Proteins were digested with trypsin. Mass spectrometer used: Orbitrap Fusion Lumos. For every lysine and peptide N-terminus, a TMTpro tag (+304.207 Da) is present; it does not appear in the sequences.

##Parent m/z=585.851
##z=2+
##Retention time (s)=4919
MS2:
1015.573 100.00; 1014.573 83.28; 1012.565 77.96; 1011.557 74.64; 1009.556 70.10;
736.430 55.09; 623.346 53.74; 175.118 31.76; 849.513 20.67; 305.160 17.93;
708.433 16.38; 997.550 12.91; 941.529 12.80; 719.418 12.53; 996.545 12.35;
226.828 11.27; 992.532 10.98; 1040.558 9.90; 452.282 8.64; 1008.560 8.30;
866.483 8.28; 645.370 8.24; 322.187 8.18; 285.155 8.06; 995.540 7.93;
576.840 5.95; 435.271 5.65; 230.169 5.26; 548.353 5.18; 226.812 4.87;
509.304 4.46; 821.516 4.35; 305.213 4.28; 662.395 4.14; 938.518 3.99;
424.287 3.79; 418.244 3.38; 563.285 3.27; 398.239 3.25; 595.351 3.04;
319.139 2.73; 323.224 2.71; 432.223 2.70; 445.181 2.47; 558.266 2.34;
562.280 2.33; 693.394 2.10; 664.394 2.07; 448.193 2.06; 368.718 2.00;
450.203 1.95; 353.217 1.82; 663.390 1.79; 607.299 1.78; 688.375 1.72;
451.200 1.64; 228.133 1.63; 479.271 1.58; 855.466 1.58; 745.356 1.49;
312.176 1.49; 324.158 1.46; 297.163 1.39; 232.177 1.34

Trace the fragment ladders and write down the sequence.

The precursor ion (m/z 585.851, charge 2+) has a neutral mass of 1169.687 Da.

y ladder, read from the C-terminal end, beginning with water plus a proton (19.018):
y1 175.118: +156.100 = R
y2 322.187: +147.069 = F
y3 435.271: +113.084 = L/I
y4 548.353: +113.082 = L/I
y5 662.395: +114.042 = N
y6 719.418: +57.023 = G
The whole peptide (MH+) lies 451.28 above the last y ion, matching F with the terminal +304.21

b ions read from the N-terminal end; the starting point is a proton (1.007):
b1 452.282: +451.275 = F with the terminal +304.21
b2 509.304: +57.022 = G
b3 623.346: +114.042 = N
b4 736.430: +113.084 = L/I
b5 849.513: +113.083 = L/I
Final b -> MH+ less water: 303.17 = a gap consistent with F + R

The matched peptide is FGNLIFR, calculated mass 1169.688 Da. Note that the steps do not separate L from I.

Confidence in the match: 99%
Peak identities:
175.12,y1
285.16,internal-GNL
305.16,y2-NH3
305.21,whole tag
322.19,y2
398.24,internal-GNLI
418.24,y3-NH3
424.29,a1
435.27,y3
452.28,b1
509.30,b2
548.35,y4
576.84,precursor-H2O²⁺
595.35,a3
623.35,b3
645.37,y5-NH3
662.40,y5
708.43,a4
719.42,y6
736.43,b4
821.52,a5
849.51,b5